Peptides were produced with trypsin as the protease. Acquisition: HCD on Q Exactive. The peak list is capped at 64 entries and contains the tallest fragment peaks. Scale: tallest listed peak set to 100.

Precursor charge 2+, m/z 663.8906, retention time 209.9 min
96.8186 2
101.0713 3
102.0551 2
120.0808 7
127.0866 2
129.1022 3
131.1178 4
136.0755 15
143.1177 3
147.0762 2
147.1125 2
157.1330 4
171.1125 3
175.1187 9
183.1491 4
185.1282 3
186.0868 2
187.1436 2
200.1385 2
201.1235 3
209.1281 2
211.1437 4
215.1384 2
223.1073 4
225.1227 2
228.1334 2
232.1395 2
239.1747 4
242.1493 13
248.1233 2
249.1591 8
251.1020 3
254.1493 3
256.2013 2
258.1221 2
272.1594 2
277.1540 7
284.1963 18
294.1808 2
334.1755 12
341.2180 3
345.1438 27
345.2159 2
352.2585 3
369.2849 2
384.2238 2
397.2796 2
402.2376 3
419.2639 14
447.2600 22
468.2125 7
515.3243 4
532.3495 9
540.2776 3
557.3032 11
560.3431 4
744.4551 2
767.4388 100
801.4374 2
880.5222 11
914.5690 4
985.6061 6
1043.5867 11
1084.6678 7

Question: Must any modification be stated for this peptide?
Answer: Nope.

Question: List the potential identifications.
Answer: LGIYIPIPGIDR
Reliability: almost certain, 99%

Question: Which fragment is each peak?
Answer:
767.4388	y7
447.2600	b4
284.1963	b3
136.0755	Imm-Y
419.2639	a4
334.1755	internal GIY
557.3032	y5
880.5222	y8
1043.5867	y9
532.3495	a5
175.1187	y1
249.1591	internal IY-CO
277.1540	internal IY
211.1437	internal IP
183.1491	internal IP-CO
560.3431	b5
171.1125	b2
540.2776	y5-NH3
143.1177	a2
384.2238	y7 2+
256.2013	a3

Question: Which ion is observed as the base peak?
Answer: m/z 767.4388 corresponds to y7, i.e. the last 7 residues (PIPGIDR), charge 1+.